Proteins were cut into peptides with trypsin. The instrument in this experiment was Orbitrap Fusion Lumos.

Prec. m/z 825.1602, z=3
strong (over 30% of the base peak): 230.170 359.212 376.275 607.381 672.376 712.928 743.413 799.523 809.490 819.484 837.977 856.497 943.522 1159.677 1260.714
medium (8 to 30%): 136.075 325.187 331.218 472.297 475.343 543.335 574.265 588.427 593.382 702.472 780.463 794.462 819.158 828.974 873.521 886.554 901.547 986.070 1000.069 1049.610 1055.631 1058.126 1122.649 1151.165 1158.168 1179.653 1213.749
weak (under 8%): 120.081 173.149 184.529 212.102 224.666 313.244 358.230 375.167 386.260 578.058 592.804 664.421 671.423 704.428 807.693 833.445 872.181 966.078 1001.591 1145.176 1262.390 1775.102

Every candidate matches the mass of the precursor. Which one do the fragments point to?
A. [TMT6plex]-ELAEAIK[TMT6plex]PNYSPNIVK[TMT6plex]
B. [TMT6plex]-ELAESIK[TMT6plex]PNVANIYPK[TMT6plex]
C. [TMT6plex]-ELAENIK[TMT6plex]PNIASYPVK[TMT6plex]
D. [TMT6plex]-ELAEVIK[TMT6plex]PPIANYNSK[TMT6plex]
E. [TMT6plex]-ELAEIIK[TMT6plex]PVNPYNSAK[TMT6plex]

Selected: A, [TMT6plex]-ELAEAIK[TMT6plex]PNYSPNIVK[TMT6plex].

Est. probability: 0.99
What each peak is:
376.275: y1
475.343: y2
588.427: y3
702.472: y4
799.523: y5
886.554: y6
1049.610: y7
1260.714: y9
809.490: y10++
901.547: y12++
966.078: y13++
1001.591: y14++
1058.126: y15++
359.212: b1
472.297: b2
543.335: b3
672.376: b4
743.413: b5
856.497: b6
1213.749: b7
607.381: b7++
712.928: b9++
794.462: b10++
837.977: b11++
943.522: b13++
1000.069: b14++
828.974: b11-H2O++
331.218: a1
819.158: prec-H2O+++
819.484: prec-NH3+++
212.102: int(PN)
325.187: int(PNI)
375.167: int(PNY)
136.075: Y immonium
230.170: intact tag